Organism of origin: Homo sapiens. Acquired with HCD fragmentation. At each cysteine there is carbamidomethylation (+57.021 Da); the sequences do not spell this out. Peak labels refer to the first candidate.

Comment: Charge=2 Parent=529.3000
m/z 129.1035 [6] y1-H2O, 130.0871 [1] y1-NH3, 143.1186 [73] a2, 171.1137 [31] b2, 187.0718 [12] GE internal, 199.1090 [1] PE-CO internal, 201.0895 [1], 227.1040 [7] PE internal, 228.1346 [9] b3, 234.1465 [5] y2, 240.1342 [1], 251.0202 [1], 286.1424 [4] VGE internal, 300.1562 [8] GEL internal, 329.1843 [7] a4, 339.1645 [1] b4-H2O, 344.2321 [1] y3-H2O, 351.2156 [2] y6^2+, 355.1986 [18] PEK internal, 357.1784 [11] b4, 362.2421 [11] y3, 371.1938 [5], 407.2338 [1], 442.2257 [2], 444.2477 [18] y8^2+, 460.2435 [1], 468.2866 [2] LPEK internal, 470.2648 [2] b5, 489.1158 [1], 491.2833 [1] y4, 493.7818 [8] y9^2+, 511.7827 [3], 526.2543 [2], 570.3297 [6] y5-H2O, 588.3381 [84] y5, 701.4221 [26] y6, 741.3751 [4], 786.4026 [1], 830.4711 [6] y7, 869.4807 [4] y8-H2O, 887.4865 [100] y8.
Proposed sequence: AVGELPEKSK - very strong
Calculated mass: 1056.5815 Da | Precursor mass error: +3.7 ppm | Share of listed intensity explained: 95% | Bonds covered: 8 of 9